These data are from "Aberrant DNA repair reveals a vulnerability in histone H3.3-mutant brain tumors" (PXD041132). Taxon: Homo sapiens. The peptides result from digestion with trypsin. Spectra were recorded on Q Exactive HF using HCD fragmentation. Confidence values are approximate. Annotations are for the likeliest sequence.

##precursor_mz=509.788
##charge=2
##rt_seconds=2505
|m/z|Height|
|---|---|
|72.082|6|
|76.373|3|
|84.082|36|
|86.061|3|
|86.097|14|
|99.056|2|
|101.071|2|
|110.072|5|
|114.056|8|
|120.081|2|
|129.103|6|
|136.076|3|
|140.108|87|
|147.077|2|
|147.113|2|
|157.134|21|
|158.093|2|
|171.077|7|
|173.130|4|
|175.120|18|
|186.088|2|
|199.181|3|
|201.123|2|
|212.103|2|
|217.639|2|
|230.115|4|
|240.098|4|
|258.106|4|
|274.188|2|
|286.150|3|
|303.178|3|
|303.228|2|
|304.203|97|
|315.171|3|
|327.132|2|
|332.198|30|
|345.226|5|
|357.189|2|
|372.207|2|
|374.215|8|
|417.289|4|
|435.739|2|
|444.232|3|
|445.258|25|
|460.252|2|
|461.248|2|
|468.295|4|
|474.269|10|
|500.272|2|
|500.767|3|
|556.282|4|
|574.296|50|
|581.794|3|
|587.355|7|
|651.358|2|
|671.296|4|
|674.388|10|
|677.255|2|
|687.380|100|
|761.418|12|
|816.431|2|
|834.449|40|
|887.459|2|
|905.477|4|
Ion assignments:
  175.120 y1 +R
  303.178 y2 +Q
  374.215 y3 +A
  445.258 y4 +A
  574.296 y5 +E
  687.380 y6 +I
  834.449 y7 +F
  332.198 b2 +K(+56.03)F
  158.093 y1-NH3
  286.150 y2-NH3
  357.189 y3-NH3
  556.282 y5-H2O
  816.431 y7-H2O
  315.171 b2-NH3
  157.134 a1
  304.203 a2
  417.289 a3
  86.097 imm. L/I
  101.071 imm. Q
  120.081 imm. F
Best hit: K(+56.03)FIEAAQR
Confidence: 85%
Also possible: n/a
Modified residues: propionylation on K1
Intensity explained: 60%
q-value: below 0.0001
Protein: COP9 signalosome complex subunit 4 (COPS4, Q9BT78)
Protein positions: 200-207
Precursor neutral mass: 1017.561 Da